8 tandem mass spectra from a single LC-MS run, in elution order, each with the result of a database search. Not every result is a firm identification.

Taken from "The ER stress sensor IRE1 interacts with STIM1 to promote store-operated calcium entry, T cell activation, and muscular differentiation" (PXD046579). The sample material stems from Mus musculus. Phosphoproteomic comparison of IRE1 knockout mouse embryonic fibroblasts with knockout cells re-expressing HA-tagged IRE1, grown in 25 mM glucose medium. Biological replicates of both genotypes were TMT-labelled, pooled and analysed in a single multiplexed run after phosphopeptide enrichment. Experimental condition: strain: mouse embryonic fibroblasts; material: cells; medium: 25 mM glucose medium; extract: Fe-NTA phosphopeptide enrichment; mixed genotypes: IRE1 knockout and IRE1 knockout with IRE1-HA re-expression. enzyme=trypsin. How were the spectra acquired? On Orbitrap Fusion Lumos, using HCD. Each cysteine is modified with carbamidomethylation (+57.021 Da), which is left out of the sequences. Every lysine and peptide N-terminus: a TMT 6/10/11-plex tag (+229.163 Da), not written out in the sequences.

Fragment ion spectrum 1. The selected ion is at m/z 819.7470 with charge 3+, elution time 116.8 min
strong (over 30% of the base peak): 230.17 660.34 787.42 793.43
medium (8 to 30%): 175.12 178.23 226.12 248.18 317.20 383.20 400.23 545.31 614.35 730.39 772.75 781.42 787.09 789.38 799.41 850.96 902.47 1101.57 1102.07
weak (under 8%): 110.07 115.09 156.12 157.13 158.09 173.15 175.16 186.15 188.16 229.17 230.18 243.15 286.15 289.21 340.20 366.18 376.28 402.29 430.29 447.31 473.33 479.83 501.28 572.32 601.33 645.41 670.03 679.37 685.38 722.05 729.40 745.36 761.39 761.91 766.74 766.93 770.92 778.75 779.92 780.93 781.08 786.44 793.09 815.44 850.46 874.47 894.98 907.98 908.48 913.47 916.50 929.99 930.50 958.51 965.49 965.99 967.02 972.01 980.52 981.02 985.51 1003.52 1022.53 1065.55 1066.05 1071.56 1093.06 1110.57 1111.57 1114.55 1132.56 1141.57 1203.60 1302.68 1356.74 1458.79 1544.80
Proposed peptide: SIDDEITEAKS[+79.9663]GTATPQR
Match confidence: 0.98
Labelled peaks:
y1-NH3: 158.09
y1: 175.12
tag ion: 230.17
y2-NH3: 286.15
a1: 289.21
b1: 317.20
y3-NH3: 383.20
y3: 400.23
a2: 402.29
b2: 430.29
y4: 501.28
b3: 545.31
y5: 572.32
y10-H3PO4²⁺: 614.35
b4: 660.34
y12-H3PO4²⁺: 729.40
y7: 730.39
a5: 761.39
b10²⁺: 780.93
precursor-H3PO4³⁺: 787.09
b5: 789.38
y8-H3PO4: 799.41
b11-H3PO4²⁺: 815.44
y14-H3PO4²⁺: 850.46
y14-H3PO4²⁺ iso1: 850.96
a6: 874.47
b6: 902.47
y15-H3PO4²⁺: 907.98
y15-H3PO4²⁺ iso1: 908.48
b14-H3PO4²⁺: 929.99
b14-H3PO4²⁺ iso1: 930.50
y16-H3PO4²⁺: 965.49
y16-H3PO4²⁺ iso1: 965.99
b15-H3PO4²⁺: 980.52
b15-H3PO4²⁺ iso1: 981.02
b7-H2O: 985.51
b7: 1003.52
b8-H2O: 1114.55
b8: 1132.56
b9: 1203.60
y11-H3PO4: 1356.74

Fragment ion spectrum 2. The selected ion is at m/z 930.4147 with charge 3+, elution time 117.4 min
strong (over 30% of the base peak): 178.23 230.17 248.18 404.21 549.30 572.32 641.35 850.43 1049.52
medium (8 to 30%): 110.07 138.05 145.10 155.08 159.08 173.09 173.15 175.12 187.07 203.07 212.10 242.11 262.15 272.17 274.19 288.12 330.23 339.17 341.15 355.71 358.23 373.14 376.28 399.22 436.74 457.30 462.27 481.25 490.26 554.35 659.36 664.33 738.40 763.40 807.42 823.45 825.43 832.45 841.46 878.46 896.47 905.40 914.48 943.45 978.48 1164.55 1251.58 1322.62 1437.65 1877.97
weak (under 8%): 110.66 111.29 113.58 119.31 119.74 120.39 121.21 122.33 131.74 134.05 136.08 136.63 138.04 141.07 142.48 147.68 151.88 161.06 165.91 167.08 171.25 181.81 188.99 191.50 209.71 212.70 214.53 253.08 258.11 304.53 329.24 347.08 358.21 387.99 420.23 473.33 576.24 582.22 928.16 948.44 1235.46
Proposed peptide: QVDS[+79.9663]PSATADADASDAQSVDSSLSR
Match confidence: 0.65
Lower-ranked matches: QVDSPSAT[+79.9663]ADADASDAQSVDSSLSR, 0.20; QVDSPS[+79.9663]ATADADASDAQSVDSSLSR, 0.10
Too few site-determining ions to place the modification firmly.
Labelled peaks (first sequence):
y1: 175.12
tag ion: 230.17
int ADA: 258.11
y2: 262.15
int TAD: 288.12
a1: 330.23
y3-NH3: 358.21
b1: 358.23
int ADAD: 373.14
b2: 457.30
y4: 462.27
y5: 549.30
b3: 572.32
b4-H3PO4: 641.35
y6: 664.33
b5-H3PO4: 738.40
y7: 763.40
b6-H3PO4: 825.43
y8: 850.43
b7-H3PO4: 896.47
b6-H2O: 905.40
y9: 978.48
y10: 1049.52
y11: 1164.55
y12: 1251.58
y13: 1322.62
y14: 1437.65

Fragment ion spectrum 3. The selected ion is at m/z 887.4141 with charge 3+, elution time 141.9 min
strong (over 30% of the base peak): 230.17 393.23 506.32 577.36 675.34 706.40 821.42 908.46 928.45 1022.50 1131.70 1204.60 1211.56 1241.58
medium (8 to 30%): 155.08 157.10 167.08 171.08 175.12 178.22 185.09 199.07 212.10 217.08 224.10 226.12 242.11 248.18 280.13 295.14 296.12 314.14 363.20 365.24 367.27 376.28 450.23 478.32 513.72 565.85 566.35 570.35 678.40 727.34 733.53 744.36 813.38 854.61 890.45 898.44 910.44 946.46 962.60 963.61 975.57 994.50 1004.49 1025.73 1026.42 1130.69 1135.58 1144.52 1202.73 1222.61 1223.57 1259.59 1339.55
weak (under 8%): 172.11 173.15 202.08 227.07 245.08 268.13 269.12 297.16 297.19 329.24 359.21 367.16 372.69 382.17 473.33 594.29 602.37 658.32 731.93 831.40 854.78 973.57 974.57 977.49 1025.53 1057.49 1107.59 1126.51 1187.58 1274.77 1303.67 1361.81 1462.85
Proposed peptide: YLAEDSNISVPSEPSS[+79.9663]PQSSTR
Match confidence: 0.95
Labelled peaks:
int PS-CO: 157.10
int PS-H2O: 167.08
y1: 175.12
int PS: 185.09
int SE-H2O: 199.07
int SN: 202.08
int SE: 217.08
int PQ: 226.12
int ED-H2O: 227.07
tag ion: 230.17
int ED: 245.08
int PSE-H2O: 296.12
int PSE: 314.14
y3: 363.20
a1: 365.24
y7-H3PO4²⁺: 372.69
b1: 393.23
y4: 450.23
a2: 478.32
b2: 506.32
y9²⁺: 513.72
b3: 577.36
y6-NH3: 658.32
y6: 675.34
a4: 678.40
b4: 706.40
y7-H3PO4: 744.36
b5: 821.42
y8-H3PO4: 831.40
b6-H2O: 890.45
b6: 908.46
y9-H3PO4: 928.45
a7: 994.50
b7-H2O: 1004.49
b7: 1022.50
y9: 1026.42
y10-H3PO4: 1057.49
a8: 1107.59
b8: 1135.58
y11-H3PO4: 1144.52
b9-H2O: 1204.60
b9: 1222.61
y12-H3PO4: 1241.58
b10-H2O: 1303.67
y12: 1339.55

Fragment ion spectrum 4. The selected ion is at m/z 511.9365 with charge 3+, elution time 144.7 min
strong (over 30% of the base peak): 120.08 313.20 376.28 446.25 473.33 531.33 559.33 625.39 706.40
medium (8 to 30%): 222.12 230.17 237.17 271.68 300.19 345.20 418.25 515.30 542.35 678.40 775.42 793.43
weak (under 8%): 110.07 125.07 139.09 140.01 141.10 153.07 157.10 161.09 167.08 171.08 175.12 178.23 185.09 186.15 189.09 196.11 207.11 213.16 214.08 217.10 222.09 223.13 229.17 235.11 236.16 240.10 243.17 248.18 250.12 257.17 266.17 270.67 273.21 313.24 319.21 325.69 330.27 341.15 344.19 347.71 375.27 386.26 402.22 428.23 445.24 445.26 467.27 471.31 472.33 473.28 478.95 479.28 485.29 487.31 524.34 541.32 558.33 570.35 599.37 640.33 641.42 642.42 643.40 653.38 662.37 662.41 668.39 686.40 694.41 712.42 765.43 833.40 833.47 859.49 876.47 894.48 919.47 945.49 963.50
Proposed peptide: DTIFSTS[+79.9663]PK
Match confidence: 0.99
Labelled peaks:
immonium F: 120.08
int ST-CO: 161.09
int ST-H2O: 171.08
int ST: 189.09
int FS-CO: 207.11
int FS-H2O: 217.10
tag ion: 230.17
int FS: 235.11
y2²⁺: 237.17
y3-H3PO4²⁺: 271.68
b1: 345.20
y1: 376.28
a2: 418.25
b2-H2O: 428.23
b2: 446.25
y2: 473.33
precursor-H3PO4³⁺: 479.28
a3: 531.33
b3-H2O: 541.32
y3-H3PO4: 542.35
b3: 559.33
y3: 640.33
y4-H3PO4: 643.40
a4: 678.40
b4: 706.40
a5: 765.43
b5-H2O: 775.42
b5: 793.43
b6-H2O: 876.47
b6: 894.48
b7-H3PO4: 963.50

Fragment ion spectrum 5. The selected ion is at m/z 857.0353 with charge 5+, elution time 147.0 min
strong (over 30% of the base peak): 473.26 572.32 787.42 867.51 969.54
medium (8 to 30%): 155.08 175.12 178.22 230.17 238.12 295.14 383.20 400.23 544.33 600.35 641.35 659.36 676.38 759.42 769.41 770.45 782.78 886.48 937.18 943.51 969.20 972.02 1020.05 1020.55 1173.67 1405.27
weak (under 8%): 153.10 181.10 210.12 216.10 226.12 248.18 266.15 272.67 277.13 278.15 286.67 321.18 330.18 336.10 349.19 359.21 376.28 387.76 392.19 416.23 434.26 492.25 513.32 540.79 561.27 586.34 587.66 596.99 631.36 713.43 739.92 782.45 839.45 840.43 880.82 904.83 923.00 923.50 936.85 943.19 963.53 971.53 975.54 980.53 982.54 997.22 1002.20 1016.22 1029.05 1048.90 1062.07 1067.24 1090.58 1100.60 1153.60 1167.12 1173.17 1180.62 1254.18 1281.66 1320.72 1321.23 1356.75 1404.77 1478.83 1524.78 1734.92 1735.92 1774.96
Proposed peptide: GEGVSQVGPGT[+79.9663]PPAPES[+79.9663]PRKPISGVQGNDPGISLPQR
Match confidence: 0.99
Labelled peaks:
int GP: 155.08
y1: 175.12
int SQ: 216.10
int PQ: 226.12
tag ion: 230.17
int PPA: 266.15
int PGT[+79.9663]: 336.10
y3-NH3: 383.20
y3: 400.23
b2: 416.23
y8²⁺: 434.26
b3: 473.26
int PPAPE: 492.25
y4: 513.32
a4: 544.33
b4: 572.32
y5: 600.35
a5: 631.36
b5-H2O: 641.35
b5: 659.36
y6: 713.43
a6: 759.42
b6-H2O: 769.41
y7: 770.45
y20³⁺: 782.45
y20³⁺ iso1: 782.78
b6: 787.42
y8: 867.51
b7: 886.48
b8: 943.51
y9: 982.54
y11: 1153.60
y20²⁺: 1173.17
y20²⁺ iso1: 1173.67
b11-H3PO4: 1180.62
y12: 1281.66
y23-H3PO4²⁺: 1320.72
y23-H3PO4²⁺ iso1: 1321.23
y25-H3PO4²⁺: 1404.77
y25-H3PO4²⁺ iso1: 1405.27
y15: 1524.78
y17: 1734.92
y17 iso1: 1735.92

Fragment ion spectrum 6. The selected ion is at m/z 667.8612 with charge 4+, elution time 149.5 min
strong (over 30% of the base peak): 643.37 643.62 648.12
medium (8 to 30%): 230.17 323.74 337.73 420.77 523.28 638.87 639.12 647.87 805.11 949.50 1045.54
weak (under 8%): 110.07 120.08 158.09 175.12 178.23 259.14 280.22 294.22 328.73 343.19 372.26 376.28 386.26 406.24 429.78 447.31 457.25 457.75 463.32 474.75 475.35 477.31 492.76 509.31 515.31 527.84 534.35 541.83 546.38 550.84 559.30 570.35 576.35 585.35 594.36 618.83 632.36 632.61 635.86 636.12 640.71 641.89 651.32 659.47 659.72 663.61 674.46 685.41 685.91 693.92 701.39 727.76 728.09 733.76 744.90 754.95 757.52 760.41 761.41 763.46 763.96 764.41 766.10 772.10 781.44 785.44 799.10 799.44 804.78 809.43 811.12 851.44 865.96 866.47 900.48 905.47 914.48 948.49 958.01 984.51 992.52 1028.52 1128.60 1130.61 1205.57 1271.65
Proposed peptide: KSPS[+79.9663]LESLSRPPSLGFGNTR
Match confidence: 0.95
Labelled peaks:
immonium F: 120.08
y1-NH3: 158.09
y1: 175.12
tag ion: 230.17
y2-NH3: 259.14
b1²⁺: 294.22
b2-H2O²⁺: 328.73
b2²⁺: 337.73
b3²⁺: 386.26
b4-H3PO4²⁺: 420.77
y9²⁺: 474.75
b5-H3PO4²⁺: 477.31
y10²⁺: 523.28
b6-H3PO4²⁺: 541.83
b7-H3PO4²⁺: 585.35
b8-H3PO4²⁺: 641.89
precursor-H3PO4⁴⁺: 643.37
precursor-H3PO4⁴⁺ iso1: 643.62
y6: 651.32
precursor-NH3⁴⁺: 663.61
b2: 674.46
b9-H3PO4²⁺: 685.41
b9-H3PO4²⁺ iso1: 685.91
y13²⁺: 701.39
y14²⁺: 744.90
b17³⁺: 760.41
b10-H3PO4²⁺: 763.46
b10-H3PO4²⁺ iso1: 763.96
y7: 764.41
y15²⁺: 809.43
y8: 851.44
y16²⁺: 865.96
y16²⁺ iso1: 866.47
y17-H3PO4²⁺: 900.48
y9: 948.49
y19-H3PO4²⁺: 992.52
y10-NH3: 1028.52
y10: 1045.54
y12-NH3: 1271.65

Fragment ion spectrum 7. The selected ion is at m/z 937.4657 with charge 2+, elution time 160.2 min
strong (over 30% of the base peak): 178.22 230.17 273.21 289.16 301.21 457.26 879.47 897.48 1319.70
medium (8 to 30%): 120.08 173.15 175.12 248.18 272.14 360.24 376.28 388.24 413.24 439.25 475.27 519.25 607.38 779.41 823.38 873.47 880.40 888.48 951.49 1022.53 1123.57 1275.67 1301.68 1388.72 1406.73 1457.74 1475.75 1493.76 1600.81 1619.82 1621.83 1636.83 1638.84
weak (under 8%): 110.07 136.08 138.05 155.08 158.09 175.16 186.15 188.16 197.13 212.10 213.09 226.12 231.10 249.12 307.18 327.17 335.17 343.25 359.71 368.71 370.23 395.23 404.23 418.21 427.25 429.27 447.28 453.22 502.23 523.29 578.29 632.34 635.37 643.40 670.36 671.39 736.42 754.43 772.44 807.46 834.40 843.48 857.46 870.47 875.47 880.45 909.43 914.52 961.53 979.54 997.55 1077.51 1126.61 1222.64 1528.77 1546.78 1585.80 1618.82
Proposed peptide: ASS[+79.9663]PVTAATFITENR
Match confidence: 0.98
Labelled peaks:
immonium F: 120.08
y1-NH3: 158.09
y1: 175.12
int PV: 197.13
int TE-H2O: 213.09
tag ion: 230.17
int TE: 231.10
int TF: 249.12
y2-NH3: 272.14
a1: 273.21
y2: 289.16
b1: 301.21
a2: 360.24
b2-H2O: 370.23
b2: 388.24
y3: 418.21
b3-H3PO4: 457.26
y4-NH3: 502.23
y4: 519.25
y5: 632.34
b6-H3PO4: 754.43
y6: 779.41
b6-H2O: 834.40
y7: 880.45
precursor-H3PO4²⁺: 888.48
y8: 951.49
b9-H3PO4: 997.55
y9: 1022.53
b9-H2O: 1077.51
y10: 1123.57
y11: 1222.64
y12-H2O: 1301.68
y12: 1319.70
y13-H3PO4: 1388.72
y14-H3PO4: 1475.75

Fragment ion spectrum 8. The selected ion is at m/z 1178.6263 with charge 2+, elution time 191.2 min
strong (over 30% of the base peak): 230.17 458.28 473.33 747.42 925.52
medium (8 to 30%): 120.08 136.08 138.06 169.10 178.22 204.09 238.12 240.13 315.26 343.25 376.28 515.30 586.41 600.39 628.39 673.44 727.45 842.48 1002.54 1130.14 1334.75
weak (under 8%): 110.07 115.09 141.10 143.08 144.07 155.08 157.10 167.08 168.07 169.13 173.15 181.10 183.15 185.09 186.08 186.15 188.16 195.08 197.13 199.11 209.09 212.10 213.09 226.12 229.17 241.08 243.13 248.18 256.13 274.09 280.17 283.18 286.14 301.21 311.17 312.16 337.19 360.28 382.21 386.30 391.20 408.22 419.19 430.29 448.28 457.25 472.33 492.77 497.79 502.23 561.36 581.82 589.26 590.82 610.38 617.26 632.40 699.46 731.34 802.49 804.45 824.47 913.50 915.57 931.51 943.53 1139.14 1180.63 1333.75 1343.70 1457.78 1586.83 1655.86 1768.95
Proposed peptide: LDGLVDT[+79.9663]PTGYIESLPK
Match confidence: 0.90
Lower-ranked matches: LDGLVDTPT[+79.9663]GYIESLPK, 0.10
Too few site-determining ions to place the modification firmly.
Labelled peaks (first sequence):
immonium Y: 136.08
int PT-H2O: 181.10
int PT: 199.11
tag ion: 230.17
int PTG-H2O: 238.12
int IE: 243.13
int PTG: 256.13
int DGL: 286.14
a1: 315.26
b1: 343.25
y1: 376.28
int PTGY: 419.19
a2: 430.29
b2: 458.28
y2: 473.33
b3: 515.30
y3: 586.41
a4: 600.39
b4-H2O: 610.38
b4: 628.39
y4: 673.44
a5: 699.46
b5: 727.45
y5: 802.49
b6-H2O: 824.47
b6: 842.48
y6: 915.57
b7-H3PO4: 925.52
b10-H3PO4: 1180.63
y10: 1333.75
b11-H3PO4: 1343.70